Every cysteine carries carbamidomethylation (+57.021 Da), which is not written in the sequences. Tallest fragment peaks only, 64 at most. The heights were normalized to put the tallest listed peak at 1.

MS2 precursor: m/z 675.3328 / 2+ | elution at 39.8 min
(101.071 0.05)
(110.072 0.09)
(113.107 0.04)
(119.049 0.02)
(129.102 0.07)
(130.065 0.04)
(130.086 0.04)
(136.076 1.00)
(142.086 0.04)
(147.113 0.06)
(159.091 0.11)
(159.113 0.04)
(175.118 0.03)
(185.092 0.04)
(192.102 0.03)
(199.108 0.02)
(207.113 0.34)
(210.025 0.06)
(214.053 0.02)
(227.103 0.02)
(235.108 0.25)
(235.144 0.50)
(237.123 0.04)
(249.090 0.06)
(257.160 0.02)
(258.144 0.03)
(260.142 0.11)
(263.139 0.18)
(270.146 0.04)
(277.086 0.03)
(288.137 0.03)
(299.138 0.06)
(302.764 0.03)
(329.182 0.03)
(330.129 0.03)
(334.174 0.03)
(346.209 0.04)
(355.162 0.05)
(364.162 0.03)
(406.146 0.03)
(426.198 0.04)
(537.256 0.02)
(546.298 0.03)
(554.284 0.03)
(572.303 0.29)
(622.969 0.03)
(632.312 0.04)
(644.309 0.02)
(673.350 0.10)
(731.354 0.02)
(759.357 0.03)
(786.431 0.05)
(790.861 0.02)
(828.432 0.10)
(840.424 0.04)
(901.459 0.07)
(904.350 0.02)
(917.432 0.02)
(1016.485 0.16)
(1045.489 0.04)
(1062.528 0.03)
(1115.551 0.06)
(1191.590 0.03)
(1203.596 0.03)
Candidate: AYVDDLTPEQAK, probability 98%
Chemical formula: C59H92N14O22
Precursor error: -0.0 ppm
Cleavages seen: 8 of 11
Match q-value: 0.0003
Measured neutral mass: 1348.651 Da
Order not shown by the fragments: A1-Y2, P8-E9, Q10-A11
Peak labels:
147.113 y1
346.209 y3
572.303 y5
673.350 y6
786.431 y7
901.459 y8
1016.485 y9
1115.551 y10
235.108 b2
334.174 b3
129.102 y1-18
130.086 y1-17
329.182 y3-17
207.113 a2
199.108 internal TP
227.103 internal PE
235.144 internal YV-28
263.139 internal YV
330.129 internal VDD
355.162 internal PEQ
426.198 internal PEQA
101.071 imm. Q
136.076 imm. Y

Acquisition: The enzyme used for digestion was trypsin.